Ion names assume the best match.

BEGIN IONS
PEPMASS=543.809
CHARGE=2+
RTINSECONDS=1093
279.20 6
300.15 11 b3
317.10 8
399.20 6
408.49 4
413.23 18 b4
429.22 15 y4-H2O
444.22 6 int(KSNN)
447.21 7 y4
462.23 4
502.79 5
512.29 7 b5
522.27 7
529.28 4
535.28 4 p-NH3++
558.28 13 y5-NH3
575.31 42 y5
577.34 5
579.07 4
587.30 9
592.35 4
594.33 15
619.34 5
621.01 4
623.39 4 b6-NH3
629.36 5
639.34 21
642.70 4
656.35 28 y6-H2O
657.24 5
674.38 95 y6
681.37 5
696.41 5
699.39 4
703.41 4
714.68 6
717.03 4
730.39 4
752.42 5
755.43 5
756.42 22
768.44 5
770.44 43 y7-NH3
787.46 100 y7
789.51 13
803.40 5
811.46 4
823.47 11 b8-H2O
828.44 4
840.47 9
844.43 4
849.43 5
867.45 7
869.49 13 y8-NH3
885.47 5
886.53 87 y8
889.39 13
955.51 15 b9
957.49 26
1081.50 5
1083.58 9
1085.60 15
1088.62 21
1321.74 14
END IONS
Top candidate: AEVLVKSNNL
Certainty: almost certain
Mods: none | Calculated mass: 1085.6081 Da | Cleavages seen: 6 of 9 | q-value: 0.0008 | Protein match: Histone-arginine methyltransferase CARM1 (CARM1, Q86X55) | Protein's organism: Homo sapiens | Measured neutral mass: 1085.603 Da

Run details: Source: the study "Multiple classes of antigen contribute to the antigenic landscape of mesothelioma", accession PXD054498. Species sampled: Homo sapiens. Recorded for this sample: material: pleural effusion cells; clinical group: epithelioid malignant pleural mesothelioma; extract: HLA class I peptides (W6/32 immunoprecipitation). No protease step here; the peptides were measured undigested. Acquisition was done on Bruker Daltonics timsTOF series.